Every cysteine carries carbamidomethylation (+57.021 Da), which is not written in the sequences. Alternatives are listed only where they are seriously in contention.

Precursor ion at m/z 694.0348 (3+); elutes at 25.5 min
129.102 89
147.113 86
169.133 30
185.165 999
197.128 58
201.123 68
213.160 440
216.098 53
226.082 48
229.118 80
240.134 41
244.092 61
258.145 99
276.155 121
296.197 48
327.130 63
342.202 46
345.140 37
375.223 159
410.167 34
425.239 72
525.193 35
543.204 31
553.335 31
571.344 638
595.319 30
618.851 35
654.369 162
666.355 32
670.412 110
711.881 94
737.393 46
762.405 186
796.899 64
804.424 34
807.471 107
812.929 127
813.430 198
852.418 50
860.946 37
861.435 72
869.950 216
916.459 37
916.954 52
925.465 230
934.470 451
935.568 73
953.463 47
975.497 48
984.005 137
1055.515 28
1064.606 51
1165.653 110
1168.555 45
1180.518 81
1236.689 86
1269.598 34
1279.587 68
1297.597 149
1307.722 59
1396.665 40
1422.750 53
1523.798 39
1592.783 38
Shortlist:
* IVENTTDAATEKHVPVVEK (prob. 99%)
Monoisotopic mass: 2079.0848 Da
Error: -1.1 ppm
Observed mass: 2079.083 Da
Stretches of unproven order: P15-V16
Annotated peaks:
129.102 y_1-H2O
147.113 y_1
169.133 int(VP-CO)
185.165 a_2
197.128 int(VP)
201.123 int(VE-CO)
213.160 b_2
216.098 int(NT)
226.082 int(EN-H2O)
229.118 int(VE)
244.092 int(EN)
258.145 y_2-H2O
276.155 y_2
296.197 int(VPV)
327.130 int(ENT-H2O)
342.202 b_3
345.140 int(ENT)
375.223 y_3
425.239 int(PVVE)
553.335 y_5-H2O
571.344 y_5
618.851 y_11 2+
654.369 y_12 2+
670.412 y_6
711.881 y_13 2+
762.405 y_14 2+
807.471 y_7
812.929 y_15 2+
813.430 y_15 2+ 13C
860.946 y_16-H2O 2+
861.435 y_16-NH3 2+
869.950 y_16 2+
925.465 y_17-H2O 2+
934.470 y_17 2+
935.568 y_8
975.497 y_18-NH3 2+
984.005 y_18 2+
1064.606 y_9
1165.653 y_10
1236.689 y_11
1307.722 y_12
1422.750 y_13
1523.798 y_14

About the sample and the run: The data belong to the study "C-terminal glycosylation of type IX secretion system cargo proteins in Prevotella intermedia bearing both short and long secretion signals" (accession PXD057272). The sample was sourced from Prevotella intermedia ATCC 25611 = DSM 20706. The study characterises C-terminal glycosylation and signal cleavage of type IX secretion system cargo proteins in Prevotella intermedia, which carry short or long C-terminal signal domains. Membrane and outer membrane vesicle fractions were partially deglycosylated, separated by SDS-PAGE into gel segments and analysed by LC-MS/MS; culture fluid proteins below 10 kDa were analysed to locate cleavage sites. Conditions of this sample: strain: ATCC 25611; medium: brain-heart infusion and tryptic soy broth with hemin, vitamin K and cysteine; time: 24 h growth. The proteins were cleaved with trypsin. Analysis was carried out on Orbitrap Fusion Lumos.